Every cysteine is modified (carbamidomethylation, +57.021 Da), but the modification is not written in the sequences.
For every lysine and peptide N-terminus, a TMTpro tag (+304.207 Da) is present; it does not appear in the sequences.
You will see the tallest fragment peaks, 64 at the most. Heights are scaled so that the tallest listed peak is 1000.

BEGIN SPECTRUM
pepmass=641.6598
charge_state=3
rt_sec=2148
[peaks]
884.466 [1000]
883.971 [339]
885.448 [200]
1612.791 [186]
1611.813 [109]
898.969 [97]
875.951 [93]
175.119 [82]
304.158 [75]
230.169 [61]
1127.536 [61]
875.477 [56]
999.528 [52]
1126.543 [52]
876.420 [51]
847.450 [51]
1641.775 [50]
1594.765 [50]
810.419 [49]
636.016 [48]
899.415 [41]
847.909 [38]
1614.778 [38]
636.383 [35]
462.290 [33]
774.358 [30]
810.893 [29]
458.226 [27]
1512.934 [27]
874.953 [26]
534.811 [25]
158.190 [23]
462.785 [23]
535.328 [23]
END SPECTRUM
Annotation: 175.119 y1, 304.158 y2, 458.226 y8-NH3++, 774.358 y14++, 847.450 b5
Peptide candidates: {"ATLPCSGLGISEEER": "moderate"}
Precursor neutral mass: 1921.958 Da

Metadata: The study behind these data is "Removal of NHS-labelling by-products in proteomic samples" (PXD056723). Species listed for the study: Homo sapiens and Bos taurus. Tryptic digests labelled with TMTpro, quenched/treated with Tris, hydroxylamine or methylamine (or methanol, ammonium hydroxide for protein mix, 3 h); channels pooled and phosphopeptides enriched with magnetic Zr IMAC beads; LC-MS/MS on Orbitrap Ascend. The sample was digested using trypsin. Instrument: Orbitrap Ascend; fragmentation: HCD.